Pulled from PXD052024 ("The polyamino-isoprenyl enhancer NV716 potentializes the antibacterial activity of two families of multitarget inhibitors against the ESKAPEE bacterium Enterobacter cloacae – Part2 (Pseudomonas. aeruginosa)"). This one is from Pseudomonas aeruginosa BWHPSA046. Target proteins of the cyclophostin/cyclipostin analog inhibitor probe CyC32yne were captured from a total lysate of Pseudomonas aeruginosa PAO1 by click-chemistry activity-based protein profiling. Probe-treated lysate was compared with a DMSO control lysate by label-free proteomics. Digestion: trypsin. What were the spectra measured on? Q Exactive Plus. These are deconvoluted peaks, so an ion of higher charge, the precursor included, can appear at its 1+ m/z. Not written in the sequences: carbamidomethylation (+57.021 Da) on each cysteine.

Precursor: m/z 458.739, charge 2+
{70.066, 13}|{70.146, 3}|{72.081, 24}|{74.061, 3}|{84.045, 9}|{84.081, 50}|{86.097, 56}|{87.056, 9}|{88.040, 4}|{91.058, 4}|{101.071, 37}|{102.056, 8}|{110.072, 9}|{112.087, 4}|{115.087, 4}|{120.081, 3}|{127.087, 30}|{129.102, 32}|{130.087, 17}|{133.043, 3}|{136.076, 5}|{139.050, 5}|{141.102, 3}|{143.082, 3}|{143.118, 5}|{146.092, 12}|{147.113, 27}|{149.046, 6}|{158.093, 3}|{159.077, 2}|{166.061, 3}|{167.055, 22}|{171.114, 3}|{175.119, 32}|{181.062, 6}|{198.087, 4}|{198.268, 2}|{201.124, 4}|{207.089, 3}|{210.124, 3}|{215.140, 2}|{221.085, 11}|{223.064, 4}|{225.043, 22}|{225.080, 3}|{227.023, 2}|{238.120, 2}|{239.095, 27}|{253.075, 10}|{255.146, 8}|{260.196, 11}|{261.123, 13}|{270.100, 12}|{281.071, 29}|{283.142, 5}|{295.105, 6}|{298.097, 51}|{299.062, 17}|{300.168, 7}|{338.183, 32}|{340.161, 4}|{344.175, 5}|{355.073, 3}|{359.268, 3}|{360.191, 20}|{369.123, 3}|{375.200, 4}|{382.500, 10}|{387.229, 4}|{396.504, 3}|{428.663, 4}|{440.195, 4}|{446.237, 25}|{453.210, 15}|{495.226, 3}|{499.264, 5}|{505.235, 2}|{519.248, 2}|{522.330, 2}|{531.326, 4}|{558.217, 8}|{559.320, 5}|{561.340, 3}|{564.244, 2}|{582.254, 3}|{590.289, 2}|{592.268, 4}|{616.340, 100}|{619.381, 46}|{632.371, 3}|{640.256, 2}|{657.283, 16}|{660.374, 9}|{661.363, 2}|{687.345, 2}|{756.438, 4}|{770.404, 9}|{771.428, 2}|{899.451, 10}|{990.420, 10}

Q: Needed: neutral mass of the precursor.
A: Neutral mass: 915.463 Da; formula: (m/z − 1.00728) × 2.

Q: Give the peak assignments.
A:
y1: 147.113
y2: 260.196
y3: 359.268
y4: 522.330
y5: 619.381
y6: 756.438
b2: 298.097
b4: 558.217
b5: 657.283
y1-H2O: 129.102
y1-NH3: 130.087
a1: 133.043
a2: 270.100
int. PYV: 360.191
imm P: 70.066
imm V: 72.081
imm K-NH3: 84.081
imm L/I: 86.097
imm H: 110.072
imm Y: 136.076

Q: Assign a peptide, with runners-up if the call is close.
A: CHPYVLK
Confidence: high, 99%

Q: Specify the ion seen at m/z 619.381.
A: The signal at m/z 619.381 corresponds to y5, namely the last 5 residues (PYVLK), charge 1+.

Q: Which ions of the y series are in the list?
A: y1, y2, y3, y4, y5 and y6.

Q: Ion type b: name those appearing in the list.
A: b2, b4 and b5.

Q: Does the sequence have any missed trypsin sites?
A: None were missed.